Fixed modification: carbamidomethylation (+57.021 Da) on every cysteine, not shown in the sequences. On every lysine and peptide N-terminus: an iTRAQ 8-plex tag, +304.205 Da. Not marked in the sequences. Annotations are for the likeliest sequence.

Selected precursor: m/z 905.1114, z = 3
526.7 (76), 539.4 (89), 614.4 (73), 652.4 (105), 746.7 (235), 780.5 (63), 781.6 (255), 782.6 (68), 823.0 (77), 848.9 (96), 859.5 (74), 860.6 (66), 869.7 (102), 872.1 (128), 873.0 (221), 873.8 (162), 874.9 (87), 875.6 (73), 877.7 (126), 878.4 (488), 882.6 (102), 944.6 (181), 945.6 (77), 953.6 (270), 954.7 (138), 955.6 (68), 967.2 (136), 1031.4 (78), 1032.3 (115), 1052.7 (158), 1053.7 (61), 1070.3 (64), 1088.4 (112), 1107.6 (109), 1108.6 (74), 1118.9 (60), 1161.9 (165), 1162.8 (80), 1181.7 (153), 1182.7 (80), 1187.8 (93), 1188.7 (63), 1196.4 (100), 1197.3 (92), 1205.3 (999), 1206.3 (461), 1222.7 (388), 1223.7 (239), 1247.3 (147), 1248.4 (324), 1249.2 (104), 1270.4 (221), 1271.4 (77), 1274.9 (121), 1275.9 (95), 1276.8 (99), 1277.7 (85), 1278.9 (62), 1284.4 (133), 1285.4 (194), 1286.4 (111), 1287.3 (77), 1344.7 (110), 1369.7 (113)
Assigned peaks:
ion	m/z
y4	882.6
y5	953.6
y6	1052.7
y7	1181.7
y8	1344.7
y9(2+)	746.7
y12(2+)	967.2
y14(2+)	1088.4
y15(2+)	1161.9
b2	539.4
b3	652.4
b4	781.6
b5	944.6
b6	1107.6
b7	1222.7
b8	1369.7
b15(2+)	1270.4
b11-18(2+)	872.1
b4+i	782.6
b5+i	945.6
y5+i	954.7
y6+i	1053.7
b6+i	1108.6
y7+i	1182.7
b7+i	1223.7
First choice: SFLEYYDFYEVACKDR (prob. 90%)
Monoisotopic mass: 2712.3355 Da
Error: -8.5 ppm
Share of listed intensity explained: 40%
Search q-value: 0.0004
Protein: Ubiquitin-conjugating enzyme E2 Z (Ube2z, Q3B7D1)
Residues: 276-291
Precursor neutral mass: 2712.312 Da

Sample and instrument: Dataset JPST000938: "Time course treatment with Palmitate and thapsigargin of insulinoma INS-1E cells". Sample organism: Rattus rattus. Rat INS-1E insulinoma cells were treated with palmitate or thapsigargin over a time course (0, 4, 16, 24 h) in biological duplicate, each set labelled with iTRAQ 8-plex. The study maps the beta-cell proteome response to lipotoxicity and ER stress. Experimental condition: material: INS-1E insulinoma cells; strain: INS-1E. The proteins were cleaved with trypsin. Fragment spectra were generated by CID and measured on LTQ Orbitrap Velos. Fragment tolerance: 0.5 m/z.